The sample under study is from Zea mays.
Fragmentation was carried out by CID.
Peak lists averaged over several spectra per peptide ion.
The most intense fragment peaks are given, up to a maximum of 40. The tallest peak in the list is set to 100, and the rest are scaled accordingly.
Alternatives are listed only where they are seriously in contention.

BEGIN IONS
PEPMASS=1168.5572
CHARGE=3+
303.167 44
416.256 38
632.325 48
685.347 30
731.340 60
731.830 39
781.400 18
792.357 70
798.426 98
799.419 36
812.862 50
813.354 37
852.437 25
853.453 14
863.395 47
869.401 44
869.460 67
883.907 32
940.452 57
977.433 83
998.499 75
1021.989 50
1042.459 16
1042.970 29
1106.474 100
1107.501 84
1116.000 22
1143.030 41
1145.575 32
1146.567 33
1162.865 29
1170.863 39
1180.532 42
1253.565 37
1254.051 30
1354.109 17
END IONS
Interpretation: SEILQNLAEFQFSC[Carbamidomethyl]VLYNGALENAC[Carbamidomethyl]SELGAR, 0.99
PTMs: carbamidomethylation on C14 and carbamidomethylation on C25
Elemental formula: C151H235N41O51S2
Theoretical neutral mass: 3502.6497 Da
Fragment assignments:
303.167	y3
416.256	y4
632.325	y6
685.347	b6
731.340	y14^2
731.830	y14^2+i
781.400	b7-NH3
792.357	y7
798.426	b7
799.419	b7+i
812.862	y15^2
813.354	y15^2+i
852.437	b8-NH3
853.453	b8-NH3+i
863.395	y8
869.401	y16^2
869.460	b8
977.433	y9
998.499	b9
1042.459	y19^2
1042.970	y19^2+i
1106.474	y10
1107.501	y20-NH3^2
1116.000	y20^2
1145.575	b10
1146.567	b10+i
1162.865	prec-NH3^3
1253.565	y22^2
1254.051	y22^2+i